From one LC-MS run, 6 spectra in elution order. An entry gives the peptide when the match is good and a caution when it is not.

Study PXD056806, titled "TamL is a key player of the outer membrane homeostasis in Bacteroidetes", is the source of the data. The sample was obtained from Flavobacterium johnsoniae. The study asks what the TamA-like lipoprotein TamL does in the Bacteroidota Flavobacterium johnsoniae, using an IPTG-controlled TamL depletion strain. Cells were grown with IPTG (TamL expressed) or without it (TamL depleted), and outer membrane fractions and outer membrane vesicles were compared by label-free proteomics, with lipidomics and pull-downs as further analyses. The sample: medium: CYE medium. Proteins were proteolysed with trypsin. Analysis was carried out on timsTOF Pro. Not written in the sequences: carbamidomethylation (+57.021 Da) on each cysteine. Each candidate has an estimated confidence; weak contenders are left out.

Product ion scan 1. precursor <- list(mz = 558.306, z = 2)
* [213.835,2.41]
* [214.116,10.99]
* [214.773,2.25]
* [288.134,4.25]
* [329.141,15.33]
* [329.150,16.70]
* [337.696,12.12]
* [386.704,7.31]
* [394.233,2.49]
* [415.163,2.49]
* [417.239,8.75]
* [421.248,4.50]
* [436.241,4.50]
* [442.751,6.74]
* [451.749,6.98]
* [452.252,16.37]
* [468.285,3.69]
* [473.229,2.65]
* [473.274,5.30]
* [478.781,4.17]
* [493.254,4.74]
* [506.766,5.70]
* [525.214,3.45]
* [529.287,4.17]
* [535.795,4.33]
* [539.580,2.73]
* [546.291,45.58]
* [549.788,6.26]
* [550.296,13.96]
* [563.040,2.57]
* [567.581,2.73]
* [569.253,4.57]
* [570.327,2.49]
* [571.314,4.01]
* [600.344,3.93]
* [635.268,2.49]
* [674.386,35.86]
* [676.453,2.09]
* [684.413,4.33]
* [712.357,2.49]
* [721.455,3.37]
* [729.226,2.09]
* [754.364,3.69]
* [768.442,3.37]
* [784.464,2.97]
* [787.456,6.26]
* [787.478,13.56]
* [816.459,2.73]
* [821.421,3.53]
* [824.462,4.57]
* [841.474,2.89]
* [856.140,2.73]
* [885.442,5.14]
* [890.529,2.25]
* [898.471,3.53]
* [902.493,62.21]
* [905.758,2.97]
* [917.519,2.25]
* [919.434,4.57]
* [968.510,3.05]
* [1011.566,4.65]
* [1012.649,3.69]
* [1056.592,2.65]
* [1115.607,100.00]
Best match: NVDIKELER, 0.95
Calculated monoisotopic mass: 1114.5982 Da
Intensity explained: 59%
Order taken from the database: N1-V2, L7-R9
Interpreted peaks:
417.239  y3
546.291  y4
674.386  y5
337.696  y5(2+)
787.456  y6
394.233  y6(2+)
902.493  y7
451.749  y7(2+)
214.116  b2
329.141  b3
570.327  b5
442.751  y7-H2O(2+)
549.788  p-NH3(2+)
1115.607  p

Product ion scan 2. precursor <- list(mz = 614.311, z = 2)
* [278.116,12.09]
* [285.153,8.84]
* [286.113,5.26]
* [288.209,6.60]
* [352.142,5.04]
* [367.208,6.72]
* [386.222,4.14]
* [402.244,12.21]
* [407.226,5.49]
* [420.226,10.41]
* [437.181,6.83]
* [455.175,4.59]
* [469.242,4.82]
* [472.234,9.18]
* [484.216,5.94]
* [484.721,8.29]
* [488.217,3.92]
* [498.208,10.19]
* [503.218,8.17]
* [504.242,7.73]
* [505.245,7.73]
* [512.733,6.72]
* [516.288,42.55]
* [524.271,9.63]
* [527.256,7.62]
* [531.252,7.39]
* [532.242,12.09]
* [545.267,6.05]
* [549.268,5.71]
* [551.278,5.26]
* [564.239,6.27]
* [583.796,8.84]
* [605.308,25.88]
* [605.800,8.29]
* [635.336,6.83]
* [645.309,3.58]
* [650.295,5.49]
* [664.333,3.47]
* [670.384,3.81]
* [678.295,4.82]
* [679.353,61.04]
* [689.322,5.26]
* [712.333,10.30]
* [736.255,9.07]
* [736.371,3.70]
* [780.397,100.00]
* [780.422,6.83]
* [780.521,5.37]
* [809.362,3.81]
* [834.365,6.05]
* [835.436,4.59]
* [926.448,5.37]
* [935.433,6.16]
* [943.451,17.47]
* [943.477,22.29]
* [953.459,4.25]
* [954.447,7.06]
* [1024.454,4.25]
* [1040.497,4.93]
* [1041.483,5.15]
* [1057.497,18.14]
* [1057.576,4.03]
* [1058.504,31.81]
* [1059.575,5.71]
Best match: GLNYTYNNLR, 0.99
Calculated monoisotopic mass: 1226.6044 Da
Intensity explained: 51%
Order taken from the database: G1-L2, N8-R10
Interpreted peaks:
402.244  y3
516.288  y4
679.353  y5
780.397  y6
943.451  y7
472.234  y7(2+)
1057.497  y8
285.153  b3
549.268  b5
712.333  b6
926.448  y7-NH3
1040.497  y8-NH3
531.252  b5-H2O
532.242  b5-NH3
809.362  b7-NH3
605.308  p-H2O(2+)
605.800  p-NH3(2+)

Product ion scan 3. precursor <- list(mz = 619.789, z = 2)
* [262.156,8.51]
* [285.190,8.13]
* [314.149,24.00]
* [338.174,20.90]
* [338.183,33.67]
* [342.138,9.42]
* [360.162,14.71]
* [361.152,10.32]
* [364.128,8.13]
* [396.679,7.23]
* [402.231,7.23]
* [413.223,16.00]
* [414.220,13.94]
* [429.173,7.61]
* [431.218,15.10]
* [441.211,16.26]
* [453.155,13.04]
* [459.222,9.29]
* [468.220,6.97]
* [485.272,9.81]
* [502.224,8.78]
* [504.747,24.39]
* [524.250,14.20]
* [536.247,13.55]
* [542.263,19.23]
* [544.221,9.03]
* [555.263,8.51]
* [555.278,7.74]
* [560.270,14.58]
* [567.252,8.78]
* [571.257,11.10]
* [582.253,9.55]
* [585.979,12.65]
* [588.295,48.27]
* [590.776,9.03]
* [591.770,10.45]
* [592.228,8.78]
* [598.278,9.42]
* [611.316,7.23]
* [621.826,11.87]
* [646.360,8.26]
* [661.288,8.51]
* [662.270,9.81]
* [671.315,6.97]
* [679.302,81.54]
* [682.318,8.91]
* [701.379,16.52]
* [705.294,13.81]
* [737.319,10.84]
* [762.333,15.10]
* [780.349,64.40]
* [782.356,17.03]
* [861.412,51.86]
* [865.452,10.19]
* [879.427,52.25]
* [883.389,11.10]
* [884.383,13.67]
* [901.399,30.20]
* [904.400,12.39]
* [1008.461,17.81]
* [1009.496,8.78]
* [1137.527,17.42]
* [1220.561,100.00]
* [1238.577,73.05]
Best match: ET[Dehydrated]FVTPEDYR, 0.50 or E[Dehydrated]TFVTPEDYR, 0.10 or something else, 0.40
Interpreted peaks for the first candidate:
338.183  y2
582.253  y4
679.302  y5
780.349  y6
879.427  y7
555.263  y9(2+)
360.162  b3
459.222  b4
560.270  b5
901.399  b8
661.288  y5-H2O
662.270  y5-NH3
762.333  y6-H2O
861.412  y7-H2O
1008.461  y8-H2O
504.747  y8-H2O(2+)
441.211  b4-H2O
542.263  b5-H2O
883.389  b8-H2O
1238.577  p

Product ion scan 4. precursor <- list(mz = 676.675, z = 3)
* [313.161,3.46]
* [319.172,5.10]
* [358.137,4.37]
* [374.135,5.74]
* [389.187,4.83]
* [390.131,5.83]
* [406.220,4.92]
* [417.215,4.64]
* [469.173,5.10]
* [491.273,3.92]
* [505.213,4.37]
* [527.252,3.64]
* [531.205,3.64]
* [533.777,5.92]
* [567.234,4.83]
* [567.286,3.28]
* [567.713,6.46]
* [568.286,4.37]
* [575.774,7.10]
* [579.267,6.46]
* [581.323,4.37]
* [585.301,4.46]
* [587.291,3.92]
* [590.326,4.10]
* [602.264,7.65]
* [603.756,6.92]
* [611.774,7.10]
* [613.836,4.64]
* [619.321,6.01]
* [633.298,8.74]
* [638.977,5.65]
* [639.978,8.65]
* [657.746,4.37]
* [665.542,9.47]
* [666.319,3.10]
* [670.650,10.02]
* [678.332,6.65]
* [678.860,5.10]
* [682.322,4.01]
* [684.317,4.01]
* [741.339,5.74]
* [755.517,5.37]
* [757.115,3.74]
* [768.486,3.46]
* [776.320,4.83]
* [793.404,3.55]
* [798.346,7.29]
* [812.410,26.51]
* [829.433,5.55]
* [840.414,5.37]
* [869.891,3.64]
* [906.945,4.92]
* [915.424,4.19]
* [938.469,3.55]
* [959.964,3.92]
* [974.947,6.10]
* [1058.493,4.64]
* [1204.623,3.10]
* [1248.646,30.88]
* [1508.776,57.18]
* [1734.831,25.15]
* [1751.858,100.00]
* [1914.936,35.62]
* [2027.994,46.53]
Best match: IYQDPYPILKDDTQYR, 0.65 or something else, 0.35
Interpreted peaks:
567.286  y4
682.322  y5
1248.646  y10
1508.776  y12
812.410  y13(2+)
1751.858  y14
1914.936  y15
638.977  y15(3+)
1734.831  y14-NH3

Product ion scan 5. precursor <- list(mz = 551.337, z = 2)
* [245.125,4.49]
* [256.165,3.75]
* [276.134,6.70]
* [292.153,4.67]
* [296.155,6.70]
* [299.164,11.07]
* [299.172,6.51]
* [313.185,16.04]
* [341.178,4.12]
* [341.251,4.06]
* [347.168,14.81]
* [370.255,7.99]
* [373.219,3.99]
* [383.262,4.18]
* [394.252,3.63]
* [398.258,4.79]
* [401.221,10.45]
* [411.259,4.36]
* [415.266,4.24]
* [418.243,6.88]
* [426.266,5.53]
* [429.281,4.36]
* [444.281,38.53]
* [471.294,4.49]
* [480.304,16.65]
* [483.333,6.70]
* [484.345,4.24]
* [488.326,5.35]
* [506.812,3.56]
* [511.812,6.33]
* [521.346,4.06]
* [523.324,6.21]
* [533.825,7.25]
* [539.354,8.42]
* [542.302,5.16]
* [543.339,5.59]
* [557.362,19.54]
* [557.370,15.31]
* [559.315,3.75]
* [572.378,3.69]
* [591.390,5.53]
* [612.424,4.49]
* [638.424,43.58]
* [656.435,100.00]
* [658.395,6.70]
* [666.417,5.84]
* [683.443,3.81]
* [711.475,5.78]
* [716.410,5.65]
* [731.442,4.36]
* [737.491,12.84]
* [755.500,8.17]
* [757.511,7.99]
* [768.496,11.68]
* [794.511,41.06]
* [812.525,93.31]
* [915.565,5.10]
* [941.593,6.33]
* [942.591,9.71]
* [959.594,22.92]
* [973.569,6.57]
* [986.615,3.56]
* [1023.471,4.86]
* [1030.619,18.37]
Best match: AAFGVVLIT[Dehydrated]TK, 0.45 or AAFGVVLITT[Dehydrated]K, 0.45
Interpreted peaks for the first candidate:
444.281  y4
557.362  y5
656.435  y6
755.500  y7
812.525  y8
959.594  y9
480.304  y9(2+)
1030.619  y10
347.168  b4
658.395  b7
313.185  y3-H2O
426.266  y4-H2O
539.354  y5-H2O
638.424  y6-H2O
737.491  y7-H2O
794.511  y8-H2O
398.258  y8-NH3(2+)
941.593  y9-H2O
471.294  y9-H2O(2+)
506.812  y10-H2O(2+)
256.165  internal GVV
276.134  internal AFG
411.259  internal LIT[Dehydrated]T

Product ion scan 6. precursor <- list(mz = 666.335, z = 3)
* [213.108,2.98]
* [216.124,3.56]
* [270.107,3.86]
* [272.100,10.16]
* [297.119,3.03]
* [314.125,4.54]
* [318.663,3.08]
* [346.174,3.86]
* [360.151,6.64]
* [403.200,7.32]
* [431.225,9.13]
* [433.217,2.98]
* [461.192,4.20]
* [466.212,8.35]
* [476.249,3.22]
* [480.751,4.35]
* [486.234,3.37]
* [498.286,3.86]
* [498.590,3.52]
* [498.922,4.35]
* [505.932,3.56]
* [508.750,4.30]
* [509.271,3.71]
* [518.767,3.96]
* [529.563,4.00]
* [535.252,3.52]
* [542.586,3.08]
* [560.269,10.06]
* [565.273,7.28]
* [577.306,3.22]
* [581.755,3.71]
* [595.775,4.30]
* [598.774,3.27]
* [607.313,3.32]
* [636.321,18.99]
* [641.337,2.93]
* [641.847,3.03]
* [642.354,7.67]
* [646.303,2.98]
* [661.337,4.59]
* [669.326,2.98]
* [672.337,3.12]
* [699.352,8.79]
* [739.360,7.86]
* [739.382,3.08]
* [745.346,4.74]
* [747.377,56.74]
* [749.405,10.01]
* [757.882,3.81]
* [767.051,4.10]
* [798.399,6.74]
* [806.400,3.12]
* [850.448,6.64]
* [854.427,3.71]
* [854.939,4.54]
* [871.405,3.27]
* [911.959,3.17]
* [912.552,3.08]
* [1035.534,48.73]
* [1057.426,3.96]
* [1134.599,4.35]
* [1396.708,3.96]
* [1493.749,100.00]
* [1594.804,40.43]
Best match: ASMITPDFVGQTIAVHN[Ammonia-loss]GR, 0.70 or something else, 0.30
Interpreted peaks:
466.212  y4
636.321  y6
318.663  y6(2+)
749.405  y7
850.448  y8
1035.534  y10
1134.599  y11
641.337  y12(2+)
1396.708  y13
1493.749  y14
747.377  y14(2+)
1594.804  y15
403.200  b4
480.751  y9-H2O(2+)
486.234  b5-H2O